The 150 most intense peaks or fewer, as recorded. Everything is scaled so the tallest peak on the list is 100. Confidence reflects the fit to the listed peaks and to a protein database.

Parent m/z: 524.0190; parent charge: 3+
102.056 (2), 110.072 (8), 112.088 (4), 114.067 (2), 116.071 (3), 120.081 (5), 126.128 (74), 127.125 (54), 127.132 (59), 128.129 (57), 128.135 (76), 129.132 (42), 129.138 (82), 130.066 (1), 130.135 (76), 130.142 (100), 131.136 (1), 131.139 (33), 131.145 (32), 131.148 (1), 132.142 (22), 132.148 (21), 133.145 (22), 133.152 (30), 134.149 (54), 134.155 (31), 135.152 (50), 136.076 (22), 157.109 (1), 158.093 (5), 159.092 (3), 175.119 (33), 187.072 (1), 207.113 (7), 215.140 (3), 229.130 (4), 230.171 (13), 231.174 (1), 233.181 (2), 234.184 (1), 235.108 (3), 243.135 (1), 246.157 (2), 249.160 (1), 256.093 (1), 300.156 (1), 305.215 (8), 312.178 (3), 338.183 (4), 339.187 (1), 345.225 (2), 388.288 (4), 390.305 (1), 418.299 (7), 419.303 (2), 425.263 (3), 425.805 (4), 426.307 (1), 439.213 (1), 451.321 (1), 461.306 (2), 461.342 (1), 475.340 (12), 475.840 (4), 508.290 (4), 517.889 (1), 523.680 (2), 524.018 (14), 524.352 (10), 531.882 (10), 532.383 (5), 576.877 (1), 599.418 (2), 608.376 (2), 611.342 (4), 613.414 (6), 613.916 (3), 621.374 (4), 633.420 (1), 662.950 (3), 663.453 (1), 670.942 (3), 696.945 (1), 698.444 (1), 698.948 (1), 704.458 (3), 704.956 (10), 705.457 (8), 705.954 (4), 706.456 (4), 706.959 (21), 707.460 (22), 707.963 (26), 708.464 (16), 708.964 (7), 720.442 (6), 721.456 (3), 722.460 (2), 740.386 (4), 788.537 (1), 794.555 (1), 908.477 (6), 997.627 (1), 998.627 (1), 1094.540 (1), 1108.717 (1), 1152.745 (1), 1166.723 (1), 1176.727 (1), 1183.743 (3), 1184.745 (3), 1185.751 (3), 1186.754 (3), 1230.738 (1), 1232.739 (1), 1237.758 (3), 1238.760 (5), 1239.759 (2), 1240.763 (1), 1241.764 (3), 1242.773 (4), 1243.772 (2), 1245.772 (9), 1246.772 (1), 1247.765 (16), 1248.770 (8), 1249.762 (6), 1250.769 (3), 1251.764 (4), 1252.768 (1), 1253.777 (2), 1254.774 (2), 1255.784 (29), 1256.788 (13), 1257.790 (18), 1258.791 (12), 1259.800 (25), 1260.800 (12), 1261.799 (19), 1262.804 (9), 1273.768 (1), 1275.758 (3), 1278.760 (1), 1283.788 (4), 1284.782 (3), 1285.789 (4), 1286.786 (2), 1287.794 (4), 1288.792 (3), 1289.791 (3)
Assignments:
175.12 y1 +R
246.16 y2 +A
345.23 y3 +V
508.29 y4 +Y
621.37 y5 +I
720.44 y6 +V
1152.75 y7 +K[TMTpro]
576.88 y7 2+
418.30 b1 +[TMTpro]-I
425.81 b2 2+ +K[TMTpro]
475.34 b3 2+ +V
531.88 b4 2+ +I
613.41 b5 2+ +Y
662.95 b6 2+ +V
157.11 y1-H2O
158.09 y1-NH3
229.13 y2-NH3
390.31 a1
524.02 precursor 3+
112.09 immonium R-NH3
136.08 immonium Y
305.22 tag ion
126.13 reporter ion
127.13 reporter ion
127.13 reporter ion
128.13 reporter ion
128.14 reporter ion
129.13 reporter ion
129.14 reporter ion
130.14 reporter ion
130.14 reporter ion
131.14 reporter ion
131.14 reporter ion
131.15 reporter ion
131.15 reporter ion
132.14 reporter ion
132.15 reporter ion
133.15 reporter ion
133.15 reporter ion
134.15 reporter ion
134.16 reporter ion
135.15 reporter ion
419.30 b1 isotope
426.31 b2 2+ isotope
475.84 b3 2+ isotope
524.35 precursor 3+ isotope
532.38 b4 2+ isotope
613.92 b5 2+ isotope
663.45 b6 2+ isotope
Best hit: [TMTpro]-IK[TMTpro]VIYVAR
Conf.: secure, 99%
Other candidates: nothing close
PTMs: a TMTpro tag on the N-terminus and a TMTpro tag on K2 | Molecular formula: C62[13C]14H130N14[15N]4O16 | Precursor mass error: +5.6 ppm | Bond coverage: 7 of 7 | Precursor neutral mass: 1569.035 Da | Residues the ladder does not order: none

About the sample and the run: The sample was taken from Mus musculus. Liver fractions run on short gels, in-gel trypsin digestion, TMT 18-plex labelling, pooled, basic pH reverse-phase offline fractionation, nano C18 acidic LC-MS/MS (90 min) in data-dependent HCD mode. Experimental condition: run type: fraction series; material: liver; fraction: 22. Proteins were proteolysed with trypsin. MS/MS on Orbitrap Exploris 480, fragmentation by HCD.